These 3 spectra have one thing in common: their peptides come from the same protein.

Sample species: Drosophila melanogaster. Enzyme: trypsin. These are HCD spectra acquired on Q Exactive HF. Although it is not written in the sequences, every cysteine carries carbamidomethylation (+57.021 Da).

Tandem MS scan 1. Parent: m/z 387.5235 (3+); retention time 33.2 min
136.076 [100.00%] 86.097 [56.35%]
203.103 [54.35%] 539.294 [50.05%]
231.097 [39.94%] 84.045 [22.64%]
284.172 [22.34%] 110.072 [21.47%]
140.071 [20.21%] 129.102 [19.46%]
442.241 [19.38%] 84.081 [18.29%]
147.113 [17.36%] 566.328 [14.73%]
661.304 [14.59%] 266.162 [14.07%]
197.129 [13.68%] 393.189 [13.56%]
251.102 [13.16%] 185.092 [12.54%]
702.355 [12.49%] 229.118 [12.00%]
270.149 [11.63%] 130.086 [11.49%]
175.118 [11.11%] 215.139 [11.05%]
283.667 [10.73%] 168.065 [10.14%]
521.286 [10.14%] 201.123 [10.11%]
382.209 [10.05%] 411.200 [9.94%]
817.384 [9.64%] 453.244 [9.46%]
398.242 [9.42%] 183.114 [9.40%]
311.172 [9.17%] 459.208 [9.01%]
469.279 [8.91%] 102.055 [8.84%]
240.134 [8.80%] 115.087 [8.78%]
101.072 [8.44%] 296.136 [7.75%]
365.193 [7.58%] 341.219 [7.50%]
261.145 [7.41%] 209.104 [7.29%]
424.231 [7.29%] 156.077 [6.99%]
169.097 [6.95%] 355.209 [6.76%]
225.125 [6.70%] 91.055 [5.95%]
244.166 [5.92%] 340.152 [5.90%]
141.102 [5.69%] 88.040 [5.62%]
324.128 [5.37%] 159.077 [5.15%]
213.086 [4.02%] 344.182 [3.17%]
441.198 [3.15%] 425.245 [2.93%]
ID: TELDYPSAHK (prob. 0.99)
Ion assignments: 147.113 [y(1)] | 284.172 [y(2)] | 355.209 [y(3)] | 442.241 [y(4)] | 539.294 [y(5)] | 270.149 [y(5)++] | 702.355 [y(6)] | 817.384 [y(7)] | 231.097 [b(2)] | 344.182 [b(3)] | 459.208 [b(4)] | 129.102 [y(1)-H2O] | 130.086 [y(1)-NH3] | 266.162 [y(2)-H2O] | 424.231 [y(4)-H2O] | 521.286 [y(5)-H2O] | 261.145 [y(5)-H2O++] | 213.086 [b(2)-H2O] | 441.198 [b(4)-H2O] | 203.103 [a(2)] | 159.077 [SA internal] | 185.092 [PS internal] | 201.123 [LD-CO internal] | 209.104 [AH internal] | 229.118 [LD internal] | 296.136 [SAH internal] | 393.189 [PSAH internal] | 84.045 [imm E-H2O] | 84.081 [imm K-NH3] | 86.097 [imm L/I] | 88.040 [imm D] | 102.055 [imm E] | 110.072 [imm H] | 136.076 [imm Y]
Probable second peptide in the scan: AAPAAAAAPAGPPK (3+, m/z 387.55): 240.134 [b(3)] | 244.166 [y(2)] | 311.172 [b(4)] | 341.219 [y(3)] | 382.209 [b(5)] | 398.242 [y(4)] | 453.244 [b(6)] | 469.279 [y(5)] | 566.328 [y(6)]

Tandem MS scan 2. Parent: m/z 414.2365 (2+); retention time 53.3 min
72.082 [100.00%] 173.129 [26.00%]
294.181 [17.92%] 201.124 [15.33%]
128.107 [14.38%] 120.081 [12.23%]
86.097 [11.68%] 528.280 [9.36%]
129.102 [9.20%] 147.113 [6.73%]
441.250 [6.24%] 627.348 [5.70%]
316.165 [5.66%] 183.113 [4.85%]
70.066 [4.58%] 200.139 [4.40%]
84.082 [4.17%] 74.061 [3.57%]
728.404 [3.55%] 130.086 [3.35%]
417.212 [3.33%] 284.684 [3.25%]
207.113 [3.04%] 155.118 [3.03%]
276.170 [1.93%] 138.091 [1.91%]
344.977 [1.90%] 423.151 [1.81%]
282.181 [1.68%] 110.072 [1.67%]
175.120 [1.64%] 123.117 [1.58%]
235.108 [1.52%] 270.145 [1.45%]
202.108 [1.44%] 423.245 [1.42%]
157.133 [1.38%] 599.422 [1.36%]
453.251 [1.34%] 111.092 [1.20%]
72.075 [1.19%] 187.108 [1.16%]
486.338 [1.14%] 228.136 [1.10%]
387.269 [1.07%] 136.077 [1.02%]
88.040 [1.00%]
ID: VTVSFFK (prob. 0.99)
Ion assignments: 147.113 [y(1)] | 294.181 [y(2)] | 441.250 [y(3)] | 528.280 [y(4)] | 627.348 [y(5)] | 728.404 [y(6)] | 201.124 [b(2)] | 129.102 [y(1)-H2O] | 130.086 [y(1)-NH3] | 276.170 [y(2)-H2O] | 183.113 [b(2)-H2O] | 282.181 [b(3)-H2O] | 173.129 [a(2)] | 187.108 [VS internal] | 207.113 [SF-CO internal] | 235.108 [SF internal] | 72.082 [imm V] | 74.061 [imm T] | 84.082 [imm K-NH3] | 120.081 [imm F]

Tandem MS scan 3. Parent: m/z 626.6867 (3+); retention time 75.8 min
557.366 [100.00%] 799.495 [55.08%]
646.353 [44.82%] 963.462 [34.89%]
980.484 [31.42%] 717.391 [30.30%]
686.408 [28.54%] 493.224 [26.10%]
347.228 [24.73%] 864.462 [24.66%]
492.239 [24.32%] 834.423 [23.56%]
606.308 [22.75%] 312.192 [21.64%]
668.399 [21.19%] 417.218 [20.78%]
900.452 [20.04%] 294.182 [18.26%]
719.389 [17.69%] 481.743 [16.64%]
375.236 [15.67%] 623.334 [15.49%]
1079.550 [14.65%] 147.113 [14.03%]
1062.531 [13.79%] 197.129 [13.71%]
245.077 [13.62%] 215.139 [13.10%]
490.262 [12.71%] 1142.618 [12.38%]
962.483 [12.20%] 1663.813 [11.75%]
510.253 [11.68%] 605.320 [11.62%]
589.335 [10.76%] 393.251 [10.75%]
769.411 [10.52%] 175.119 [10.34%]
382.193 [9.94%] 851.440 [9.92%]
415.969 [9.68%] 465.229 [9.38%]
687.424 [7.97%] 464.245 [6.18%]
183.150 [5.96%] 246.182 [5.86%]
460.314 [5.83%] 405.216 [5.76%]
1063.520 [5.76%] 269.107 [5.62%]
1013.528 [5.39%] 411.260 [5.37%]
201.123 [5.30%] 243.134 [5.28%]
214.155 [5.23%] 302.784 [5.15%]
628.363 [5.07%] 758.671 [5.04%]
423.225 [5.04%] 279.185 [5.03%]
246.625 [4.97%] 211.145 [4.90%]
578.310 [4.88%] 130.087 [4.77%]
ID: QIMHIIDEVLEPLTVK (prob. 0.99)
Ion assignments: 147.113 [y(1)] | 246.182 [y(2)] | 347.228 [y(3)] | 460.314 [y(4)] | 557.366 [y(5)] | 279.185 [y(5)++] | 686.408 [y(6)] | 799.495 [y(7)] | 1142.618 [y(10)] | 628.363 [y(11)++] | 510.253 [b(4)] | 623.334 [b(5)] | 851.440 [b(7)] | 980.484 [b(8)] | 1079.550 [b(9)] | 130.087 [y(1)-NH3] | 668.399 [y(6)-H2O] | 492.239 [b(4)-H2O] | 493.224 [b(4)-NH3] | 246.625 [b(4)-H2O++] | 605.320 [b(5)-H2O] | 606.308 [b(5)-NH3] | 719.389 [b(6)-NH3] | 834.423 [b(7)-NH3] | 417.218 [b(7)-H2O++] | 962.483 [b(8)-H2O] | 963.462 [b(8)-NH3] | 481.743 [b(8)-H2O++] | 1062.531 [b(9)-NH3] | 214.155 [a(2)] | 197.129 [LT-H2O internal] | 201.123 [TV internal] | 215.139 [LT internal] | 243.134 [LE internal] | 245.077 [DE internal] | 269.107 [MH internal] | 294.182 [PLT-H2O internal] | 312.192 [PLT internal] | 382.193 [IMH internal] | 411.260 [PLTV internal]
Probable second peptide in the scan: LPGISETAMIFAGVDVTR (3+, m/z 626.33): 175.119 [y(1)] | 211.145 [b(2)] | 375.236 [y(3)] | 490.262 [y(4)] | 589.335 [y(5)] | 646.353 [y(6)] | 717.391 [y(7)] | 769.411 [b(8)] | 864.462 [y(8)] | 900.452 [b(9)] | 1013.528 [b(10)]

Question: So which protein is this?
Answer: Fasciclin-1 (Fas1, P10674).

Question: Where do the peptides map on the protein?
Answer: QIMHIIDEVLEPLTVK (135-150), VTVSFFK (257-263), TELDYPSAHK (516-525).

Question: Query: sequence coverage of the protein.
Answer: The sequence coverage is 33 of 652 residues, equal to 5%.